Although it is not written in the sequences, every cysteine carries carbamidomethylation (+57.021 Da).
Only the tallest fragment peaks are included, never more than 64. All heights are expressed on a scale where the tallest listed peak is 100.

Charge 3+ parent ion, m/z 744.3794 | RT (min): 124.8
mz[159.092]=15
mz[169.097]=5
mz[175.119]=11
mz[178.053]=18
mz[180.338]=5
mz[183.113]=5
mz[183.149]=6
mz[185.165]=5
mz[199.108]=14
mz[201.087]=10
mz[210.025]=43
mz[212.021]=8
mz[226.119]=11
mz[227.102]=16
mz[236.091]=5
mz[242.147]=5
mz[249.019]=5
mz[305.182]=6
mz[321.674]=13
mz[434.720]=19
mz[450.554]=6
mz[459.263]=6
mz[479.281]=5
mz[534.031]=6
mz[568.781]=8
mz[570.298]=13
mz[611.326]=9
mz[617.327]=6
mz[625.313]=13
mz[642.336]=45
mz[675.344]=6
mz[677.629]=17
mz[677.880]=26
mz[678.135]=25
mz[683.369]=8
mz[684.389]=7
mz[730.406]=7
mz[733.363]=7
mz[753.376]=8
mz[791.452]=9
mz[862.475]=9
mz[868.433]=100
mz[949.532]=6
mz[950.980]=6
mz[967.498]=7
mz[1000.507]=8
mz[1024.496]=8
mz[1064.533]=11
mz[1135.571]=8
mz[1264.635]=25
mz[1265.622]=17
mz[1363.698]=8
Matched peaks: 868.433 (y7) | 642.336 (y5) | 1264.635 (b11) | 434.720 (y7 2+) | 227.102 (PE internal) | 199.108 (PE-CO internal) | 625.313 (y5-NH3) | 321.674 (y5 2+) | 1064.533 (b9) | 175.119 (y1) | 201.087 (AE internal) | 791.452 (b6) | 862.475 (b7) | 1135.571 (b10) | 753.376 (y6-H2O) | 1363.698 (b12) | 967.498 (y8) | 949.532 (b8)
Candidate sequences:
1) KYLCLLASDAEVPEPCLPR, almost certain, 99%
Chemical formula: C98H159N25O30S2 | Monoisotopic mass: 2230.1126 Da | Mass error: +1.7 ppm | Share of listed intensity explained: 49% | Backbone bonds with an ion: 9 of 18 | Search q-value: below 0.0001 | Species: Homo sapiens | Observed mass: 2230.116 Da | Residues the ladder does not order: K1-L6, P13-E14, P15-P18

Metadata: Organisms in this study: Homo sapiens and Mus musculus. Enzymatic digestion was performed using trypsin. Instrument: Q Exactive.